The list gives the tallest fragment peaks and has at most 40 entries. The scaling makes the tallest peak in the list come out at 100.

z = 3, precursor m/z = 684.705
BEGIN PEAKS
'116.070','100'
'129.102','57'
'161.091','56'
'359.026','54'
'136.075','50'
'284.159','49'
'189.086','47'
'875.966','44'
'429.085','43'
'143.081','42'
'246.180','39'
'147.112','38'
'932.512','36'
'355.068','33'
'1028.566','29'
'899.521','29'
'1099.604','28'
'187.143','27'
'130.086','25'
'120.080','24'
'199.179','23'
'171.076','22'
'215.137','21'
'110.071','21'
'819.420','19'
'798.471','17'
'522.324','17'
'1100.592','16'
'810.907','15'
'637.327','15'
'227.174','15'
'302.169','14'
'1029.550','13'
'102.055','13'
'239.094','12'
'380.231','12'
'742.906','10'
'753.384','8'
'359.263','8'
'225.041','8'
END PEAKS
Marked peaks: 147.112: y1+, 246.180: y2+, 359.263: y3+, 522.324: y4+, 798.471: y6+, 899.521: y7+, 1028.566: y8+, 1099.604: y9+, 742.906: y13++, 819.420: y14++, 875.966: y15++, 932.512: y16++, 189.086: b2+, 302.169: b3+, 129.102: y1-H2O+, 130.086: y1-NH3+, 810.907: y14-NH3++, 171.076: b2-H2O+, 284.159: b3-H2O+, 161.091: a2+, 187.143: internal-TL-CO, 199.179: internal-LI-CO, 215.137: internal-TL, 227.174: internal-LI, 102.055: Imm-E, 110.071: Imm-H, 136.075: Imm-Y
Top hit: STLIH(ox)AGEKAETLYYIVK, probability 85%
Molecular formula: C94H150N22O29; Calculated monoisotopic mass: 2051.0939 Da; Explained intensity: 67%; Bond coverage: 12 of 17; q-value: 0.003; Source protein: Cyclic AMP receptor protein (VC_2614, Q9KNW6); Position in protein: 28-45; Species: Vibrio cholerae

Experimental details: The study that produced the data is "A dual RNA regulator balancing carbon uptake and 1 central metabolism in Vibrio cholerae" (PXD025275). Organism of origin: Vibrio cholerae O1 biovar El Tor str. N16961. Conditions of this sample: material: cell lysate immunoprecipitate; genotype: wild type with SPA-tagged vcdP over-expression plasmid; treatment: anti-FLAG pull-down; medium: LB; time: mid-log phase. Proteins were digested with trypsin. Acquisition details: instrument Q Exactive Plus, fragmentation HCD.